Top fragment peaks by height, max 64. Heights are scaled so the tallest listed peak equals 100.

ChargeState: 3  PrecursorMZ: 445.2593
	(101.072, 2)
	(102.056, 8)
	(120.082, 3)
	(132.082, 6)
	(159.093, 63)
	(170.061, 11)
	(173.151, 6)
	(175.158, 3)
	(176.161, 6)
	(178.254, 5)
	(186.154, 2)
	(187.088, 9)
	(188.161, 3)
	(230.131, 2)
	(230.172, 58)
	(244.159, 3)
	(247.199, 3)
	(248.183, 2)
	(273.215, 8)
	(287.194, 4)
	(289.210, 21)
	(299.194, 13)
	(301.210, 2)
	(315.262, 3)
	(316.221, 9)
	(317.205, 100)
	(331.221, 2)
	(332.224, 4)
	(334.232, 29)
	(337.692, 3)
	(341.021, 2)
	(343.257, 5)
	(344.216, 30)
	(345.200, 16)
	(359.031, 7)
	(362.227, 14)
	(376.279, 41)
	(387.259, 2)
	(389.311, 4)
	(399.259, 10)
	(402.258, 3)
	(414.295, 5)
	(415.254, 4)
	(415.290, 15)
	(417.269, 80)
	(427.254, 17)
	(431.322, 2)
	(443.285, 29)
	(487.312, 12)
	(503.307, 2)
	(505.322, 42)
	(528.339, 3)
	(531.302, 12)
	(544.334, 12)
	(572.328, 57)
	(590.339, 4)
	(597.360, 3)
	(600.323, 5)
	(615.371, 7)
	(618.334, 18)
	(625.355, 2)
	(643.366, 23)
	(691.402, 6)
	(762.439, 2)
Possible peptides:
1. (tmt)-NVEAWEK(tmt): 99%
PTMs: a TMT 6/10/11-plex tag on the N-terminus and a TMT 6/10/11-plex tag on K7 | Elemental formula: C55[13C]8H98N12[15N]2O17 | Calculated mass: 1332.7443 Da | Explained intensity: 47% | Backbone bonds with an ion: 6 of 6 | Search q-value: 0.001 | Protein match: Leucine--tRNA ligase (leuS, B8FUR3)
Fragment annotation: 159.093 [Imm-W] | 230.172 [cleaved tag] | 572.328 [b3] | 505.322 [y2] | 376.279 [y1] | 344.216 [b1] | 443.285 [b2] | 643.366 [b4] | 415.290 [a2] | 487.312 [y2-H2O] | 544.334 [a3] | 316.221 [a1] | 102.056 [Imm-E] | 615.371 [a4] | 691.402 [y3] | 337.692 [y3-NH3²⁺] | 244.159 [y2-H2O²⁺] | 762.439 [y4] | 625.355 [b4-H2O]

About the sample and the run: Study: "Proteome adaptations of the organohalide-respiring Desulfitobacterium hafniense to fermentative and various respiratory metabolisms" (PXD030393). The sample derives from Desulfitobacterium hafniense DCB-2. The proteins underwent trypsin digestion. For these measurements the instrument was Orbitrap Fusion Lumos and fragmentation was done by HCD.